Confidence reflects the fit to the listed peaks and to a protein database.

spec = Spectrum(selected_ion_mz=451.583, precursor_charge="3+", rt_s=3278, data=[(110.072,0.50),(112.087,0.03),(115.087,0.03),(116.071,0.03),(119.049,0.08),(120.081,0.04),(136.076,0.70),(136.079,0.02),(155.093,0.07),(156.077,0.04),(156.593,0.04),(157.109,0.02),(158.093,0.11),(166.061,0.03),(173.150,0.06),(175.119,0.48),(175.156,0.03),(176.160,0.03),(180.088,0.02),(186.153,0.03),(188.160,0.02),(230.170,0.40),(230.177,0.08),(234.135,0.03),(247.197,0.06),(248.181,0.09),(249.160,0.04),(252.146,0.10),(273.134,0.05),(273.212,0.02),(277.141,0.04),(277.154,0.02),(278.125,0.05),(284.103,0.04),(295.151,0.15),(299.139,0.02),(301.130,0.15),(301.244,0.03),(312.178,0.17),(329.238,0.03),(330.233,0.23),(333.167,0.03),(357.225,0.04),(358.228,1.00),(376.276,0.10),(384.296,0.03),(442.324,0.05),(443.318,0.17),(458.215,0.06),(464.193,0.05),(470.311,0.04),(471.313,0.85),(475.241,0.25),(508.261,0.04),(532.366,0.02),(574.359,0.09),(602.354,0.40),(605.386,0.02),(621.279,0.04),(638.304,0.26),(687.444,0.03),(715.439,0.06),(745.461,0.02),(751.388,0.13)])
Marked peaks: y_1 +R at 175.119; y_2 +H at 312.178; y_2(2+) at 156.593; y_3 +Y at 475.241; y_4 +Y at 638.304; y_5 +L at 751.388; b_1 +(+229.16)-Q at 358.228; b_2 +L at 471.313; b_3 +M at 602.354; b_4 +L at 715.439; y_1-H2O at 157.109; y_1-NH3 at 158.093; y_2-NH3 at 295.151; y_3-NH3 at 458.215; y_4-NH3 at 621.279; a_1 at 330.233; a_2 at 443.318; a_3 at 574.359; a_4 at 687.444; int LY-CO at 249.160; int YH-CO at 273.134; int LY at 277.154; int YH at 301.130; int YYH at 464.193; imm(H) at 110.072; imm(R-NH3) at 112.087; imm(Y) at 136.076; intact tag at 230.170
Candidates:
1. (+229.16)-QLMLYYHR	99%
Modifications: a TMT 6/10/11-plex tag on the N-terminus
Monoisotopic mass: 1351.7274 Da
Backbone bonds with an ion: 7 of 7
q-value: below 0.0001
Source protein: Cilia- and flagella-associated protein 298 (CFAP298, P57076)
Precursor neutral mass: 1351.727 Da

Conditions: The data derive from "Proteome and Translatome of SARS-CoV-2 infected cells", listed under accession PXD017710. The analysed material came from Homo sapiens. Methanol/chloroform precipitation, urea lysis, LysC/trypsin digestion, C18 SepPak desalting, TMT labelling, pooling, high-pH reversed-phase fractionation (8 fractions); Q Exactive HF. Experimental condition: run type: fraction series; material: cells; fraction: 6. Proteolytic enzyme: trypsin. Setup: Q Exactive HF, HCD.